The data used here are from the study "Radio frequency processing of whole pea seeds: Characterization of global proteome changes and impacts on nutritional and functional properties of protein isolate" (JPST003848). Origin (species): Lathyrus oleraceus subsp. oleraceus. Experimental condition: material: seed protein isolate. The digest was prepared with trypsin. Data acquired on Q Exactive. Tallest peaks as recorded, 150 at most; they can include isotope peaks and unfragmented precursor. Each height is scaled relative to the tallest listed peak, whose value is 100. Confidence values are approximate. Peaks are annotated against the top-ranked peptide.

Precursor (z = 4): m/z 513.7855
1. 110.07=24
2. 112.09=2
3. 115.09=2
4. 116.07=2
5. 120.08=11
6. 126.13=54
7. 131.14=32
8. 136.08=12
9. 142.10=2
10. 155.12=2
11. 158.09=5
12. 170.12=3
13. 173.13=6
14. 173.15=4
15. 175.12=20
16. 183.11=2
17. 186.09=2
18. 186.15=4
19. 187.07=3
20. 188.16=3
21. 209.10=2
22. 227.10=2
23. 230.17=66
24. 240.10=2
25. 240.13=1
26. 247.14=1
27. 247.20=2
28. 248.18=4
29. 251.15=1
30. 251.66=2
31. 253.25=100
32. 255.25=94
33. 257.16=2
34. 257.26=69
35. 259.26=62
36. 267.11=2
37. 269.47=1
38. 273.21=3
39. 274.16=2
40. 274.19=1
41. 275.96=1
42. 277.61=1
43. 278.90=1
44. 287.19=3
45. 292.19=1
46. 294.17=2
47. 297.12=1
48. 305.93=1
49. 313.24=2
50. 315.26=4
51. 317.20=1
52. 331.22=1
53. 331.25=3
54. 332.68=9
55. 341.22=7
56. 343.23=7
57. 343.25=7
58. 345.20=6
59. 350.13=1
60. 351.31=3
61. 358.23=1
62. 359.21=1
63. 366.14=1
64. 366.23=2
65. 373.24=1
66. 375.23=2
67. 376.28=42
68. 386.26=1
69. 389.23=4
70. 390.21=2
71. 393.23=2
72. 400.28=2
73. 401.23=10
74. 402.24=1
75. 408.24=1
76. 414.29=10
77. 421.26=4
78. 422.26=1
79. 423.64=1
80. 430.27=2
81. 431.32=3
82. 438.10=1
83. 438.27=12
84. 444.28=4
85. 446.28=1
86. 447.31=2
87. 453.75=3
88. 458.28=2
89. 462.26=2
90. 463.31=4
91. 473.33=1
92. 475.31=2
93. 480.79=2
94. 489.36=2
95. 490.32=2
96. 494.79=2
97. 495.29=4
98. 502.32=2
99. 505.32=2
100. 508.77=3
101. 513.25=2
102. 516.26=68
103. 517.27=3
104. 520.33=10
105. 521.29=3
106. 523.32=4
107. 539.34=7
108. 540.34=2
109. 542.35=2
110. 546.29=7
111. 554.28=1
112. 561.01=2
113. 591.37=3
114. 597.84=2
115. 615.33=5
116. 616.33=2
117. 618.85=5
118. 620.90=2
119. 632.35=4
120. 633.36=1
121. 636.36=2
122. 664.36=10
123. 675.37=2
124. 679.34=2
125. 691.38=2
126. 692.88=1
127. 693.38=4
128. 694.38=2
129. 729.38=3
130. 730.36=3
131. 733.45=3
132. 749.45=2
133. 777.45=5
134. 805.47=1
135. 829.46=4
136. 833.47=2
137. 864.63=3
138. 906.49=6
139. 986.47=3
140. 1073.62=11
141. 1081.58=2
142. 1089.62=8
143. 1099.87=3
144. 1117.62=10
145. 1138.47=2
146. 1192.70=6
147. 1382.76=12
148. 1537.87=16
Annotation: y(1) +K(tmt) 376.28 | y(2) +S 463.31 | y(3) +G 520.33 | y(4) +A 591.37 | b(2) +(tmt)-HA 438.27 | b(4) +PE 664.36 | b(4)^2 332.68 | b(5) +I 777.45 | b(5)^2 389.23 | b(6) +E 906.49 | b(6)^2 453.75 | b(8)^2 +QG 546.29 | y(2)-NH3 446.28 | y(3)-H2O 502.32 | y(3)-H2O^2 251.66 | b(7)-H2O^2 508.77 | a(5) 749.45 | imm(H) 110.07 | intact tag 230.17 | reporter ion 126.13 | reporter ion 131.14
Possible identities:
1) (tmt)-HAPEIEQGLADAAGSK(tmt) (98%)
Mods: a TMT 6/10/11-plex tag on the N-terminus and a TMT 6/10/11-plex tag on K16
Calculated monoisotopic mass: 2051.1053 Da
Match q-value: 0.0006
Protein: Probable N-acetyl-gamma-glutamyl-phosphate reductase, chloroplastic (KIW84_063014, A0A9D5A921)
Protein positions: 278-293
Species: Pisum sativum
Neutral mass: 2051.113 Da